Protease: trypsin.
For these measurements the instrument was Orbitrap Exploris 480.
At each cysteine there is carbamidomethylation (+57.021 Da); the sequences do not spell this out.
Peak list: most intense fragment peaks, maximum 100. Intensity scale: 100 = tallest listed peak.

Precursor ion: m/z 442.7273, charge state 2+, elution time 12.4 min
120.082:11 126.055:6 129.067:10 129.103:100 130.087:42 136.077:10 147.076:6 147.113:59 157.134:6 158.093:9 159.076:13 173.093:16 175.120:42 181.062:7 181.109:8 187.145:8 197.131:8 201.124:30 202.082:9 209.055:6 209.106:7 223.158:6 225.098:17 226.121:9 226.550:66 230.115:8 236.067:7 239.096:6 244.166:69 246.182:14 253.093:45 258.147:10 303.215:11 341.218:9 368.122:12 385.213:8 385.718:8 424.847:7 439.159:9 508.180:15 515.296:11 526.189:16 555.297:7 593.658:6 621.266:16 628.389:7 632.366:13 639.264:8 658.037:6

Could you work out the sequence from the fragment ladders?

The precursor is at m/z 442.7273, its charge is 2+, and its neutral mass is 883.440 Da.

Beginning at water plus a proton (19.018), read the y ions from the C-terminus:
y1 147.113: +128.095 = K
y2 246.182: +99.069 = V
y(n) 632.366: +386.184 = an unread stretch
MH+ minus the last y ion: 252.08 = a gap that may be D + H (this step gives no order)

Reading from the N-terminal end, the b series starts at a proton (1.007):
b2 253.093: +252.086 = a gap that may be D + H (this step gives no order)
b3 368.122: +115.029 = D
b4 439.159: +71.037 = A
b5 526.189: +87.030 = S
b6 639.264: +113.075 = L/I
End of the b ladder to MH+ - H2O: 227.17 = a gap that may be K + V (this step gives no order)

So far the sequence reads [252.086 Da]DASLVK, with masses in place of the unread parts. Each L may be isoleucine.

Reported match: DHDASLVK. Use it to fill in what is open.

- DH: calculated 252.086, observed 252.086
Total: 883.440 Da calculated, 883.440 Da from the precursor.

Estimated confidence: very high
Annotated peaks: 129.103: y(1)-H2O+, 130.087: y(1)-NH3+, 147.113: y(1)+, 225.098: a(2)+, 246.182: y(2)+, 253.093: b(2)+, 368.122: b(3)+, 385.213: y(7)++, 439.159: b(4)+, 508.180: b(5)-H2O+, 526.189: b(5)+, 621.266: b(6)-H2O+, 632.366: y(6)+, 639.264: b(6)+